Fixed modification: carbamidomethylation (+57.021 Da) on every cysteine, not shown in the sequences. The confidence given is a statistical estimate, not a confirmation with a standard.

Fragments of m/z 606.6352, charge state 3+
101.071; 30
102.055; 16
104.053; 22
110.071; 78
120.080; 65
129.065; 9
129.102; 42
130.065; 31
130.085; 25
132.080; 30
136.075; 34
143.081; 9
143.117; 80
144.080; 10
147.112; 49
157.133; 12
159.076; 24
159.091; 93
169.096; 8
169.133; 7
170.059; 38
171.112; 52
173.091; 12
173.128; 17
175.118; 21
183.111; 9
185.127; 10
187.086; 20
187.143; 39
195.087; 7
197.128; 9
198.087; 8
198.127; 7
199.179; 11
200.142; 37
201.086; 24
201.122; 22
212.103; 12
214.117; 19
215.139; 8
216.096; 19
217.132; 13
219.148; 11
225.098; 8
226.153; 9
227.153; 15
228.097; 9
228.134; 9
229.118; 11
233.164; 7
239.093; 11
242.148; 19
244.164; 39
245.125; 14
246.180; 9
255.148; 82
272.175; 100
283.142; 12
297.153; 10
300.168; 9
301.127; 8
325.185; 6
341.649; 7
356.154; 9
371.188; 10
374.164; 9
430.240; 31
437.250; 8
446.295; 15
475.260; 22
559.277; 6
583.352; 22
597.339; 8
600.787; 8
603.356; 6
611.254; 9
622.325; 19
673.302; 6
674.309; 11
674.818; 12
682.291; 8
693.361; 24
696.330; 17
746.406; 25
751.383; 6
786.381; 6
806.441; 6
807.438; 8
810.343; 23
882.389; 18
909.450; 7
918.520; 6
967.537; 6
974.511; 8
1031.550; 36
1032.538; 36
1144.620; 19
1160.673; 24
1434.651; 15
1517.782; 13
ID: HNLDMAQMALAFVNSR - highly likely, 90%
Modifications: none; Formula: C77H124N24O23S2; Error: +6.9 ppm; Bonds covered: 8 of 15; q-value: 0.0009; Neutral mass: 1816.884 Da; Residues whose order the peaks leave open: H1-M5, M8-A9, V13-S15
Labelled peaks:
ion	m/z
immonium H	110.071
immonium F	120.080
y(8)-H2O 2+	430.240
immonium Q	101.071
y(6)	693.361
b(7)	810.343
y(4)	475.260
immonium M	104.053
y(1)	175.118
y(5)	622.325
y(2)-NH3	245.125
b(5)	611.254
b(6)	682.291
b(6) 2+	341.649
y(7)	806.441

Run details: Digest: trypsin. Instrument used: Q Exactive. Fragment peaks have been charge-reduced to 1+ wherever their charge could be determined.